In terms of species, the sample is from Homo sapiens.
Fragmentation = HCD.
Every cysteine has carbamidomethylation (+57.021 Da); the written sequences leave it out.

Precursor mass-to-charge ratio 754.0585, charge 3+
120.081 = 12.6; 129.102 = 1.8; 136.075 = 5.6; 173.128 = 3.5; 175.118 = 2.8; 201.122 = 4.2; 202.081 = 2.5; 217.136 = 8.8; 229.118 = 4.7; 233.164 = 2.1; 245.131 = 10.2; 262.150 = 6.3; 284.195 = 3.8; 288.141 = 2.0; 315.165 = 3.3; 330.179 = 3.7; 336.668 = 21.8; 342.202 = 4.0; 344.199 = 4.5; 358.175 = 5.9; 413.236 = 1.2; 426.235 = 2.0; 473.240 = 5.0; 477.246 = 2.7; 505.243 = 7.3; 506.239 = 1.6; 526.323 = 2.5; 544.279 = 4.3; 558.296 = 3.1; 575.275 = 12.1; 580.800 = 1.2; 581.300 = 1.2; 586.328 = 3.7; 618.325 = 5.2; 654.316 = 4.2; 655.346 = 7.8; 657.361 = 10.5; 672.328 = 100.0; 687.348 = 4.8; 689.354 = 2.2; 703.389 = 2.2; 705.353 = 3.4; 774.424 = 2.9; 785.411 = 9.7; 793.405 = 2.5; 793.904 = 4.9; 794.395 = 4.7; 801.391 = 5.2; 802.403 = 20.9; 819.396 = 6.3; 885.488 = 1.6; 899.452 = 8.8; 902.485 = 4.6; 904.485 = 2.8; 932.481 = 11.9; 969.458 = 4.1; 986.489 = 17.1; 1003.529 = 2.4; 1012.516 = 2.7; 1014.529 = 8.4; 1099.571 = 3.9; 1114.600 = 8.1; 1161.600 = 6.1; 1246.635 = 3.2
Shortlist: {"MLVELAPPYFLSNLPPSESR": "high"}
Modified residues: none; Chemical formula: C104H162N24O30S; Error: -3.2 ppm; Backbone bonds with an ion: 15 of 19; Protein: ATP-dependent RNA helicase homolog DQX1 (DQX1, Q8TE96); Protein positions: 666-685; Taxon: Homo sapiens; Order taken from the database: M1-L2, P16-E18
Peak annotations:
120.081 = 12.6 F immonium; 129.102 = 1.8 ?; 136.075 = 5.6 Y immonium; 173.128 = 3.5 LS-CO internal; 175.118 = 2.8 y1; 201.122 = 4.2 LS internal; 202.081 = 2.5 SN internal; 217.136 = 8.8 a2; 229.118 = 4.7 VE internal; 233.164 = 2.1 ?; 245.131 = 10.2 b2; 262.150 = 6.3 y2; 284.195 = 3.8 ?; 288.141 = 2.0 y5^2; 315.165 = 3.3 LSN internal; 330.179 = 3.7 ?; 336.668 = 21.8 y6^2; 342.202 = 4.0 LVE internal; 344.199 = 4.5 b3; 358.175 = 5.9 PPY internal; 413.236 = 1.2 VELA internal; 426.235 = 2.0 ?; 473.240 = 5.0 b4; 477.246 = 2.7 ?; 505.243 = 7.3 PPYF internal; 506.239 = 1.6 ?; 526.323 = 2.5 ?; 544.279 = 4.3 ?; 558.296 = 3.1 ?; 575.275 = 12.1 y5; 580.800 = 1.2 ?; 581.300 = 1.2 ?; 586.328 = 3.7 b5; 618.325 = 5.2 PPYFL internal; 654.316 = 4.2 y6-H2O; 655.346 = 7.8 ?; 657.361 = 10.5 b6; 672.328 = 100.0 y6; 687.348 = 4.8 ?; 689.354 = 2.2 ?; 703.389 = 2.2 ?; 705.353 = 3.4 y12^2; 774.424 = 2.9 ?; 785.411 = 9.7 y7; 793.405 = 2.5 y14-H2O^2; 793.904 = 4.9 ?; 794.395 = 4.7 ?; 801.391 = 5.2 ?; 802.403 = 20.9 y14^2; 819.396 = 6.3 ?; 885.488 = 1.6 ?; 899.452 = 8.8 y8; 902.485 = 4.6 ?; 904.485 = 2.8 ?; 932.481 = 11.9 ?; 969.458 = 4.1 y9-NH3; 986.489 = 17.1 y9; 1003.529 = 2.4 ?; 1012.516 = 2.7 ?; 1014.529 = 8.4 b9; 1099.571 = 3.9 y10; 1114.600 = 8.1 ?; 1161.600 = 6.1 b10; 1246.635 = 3.2 y11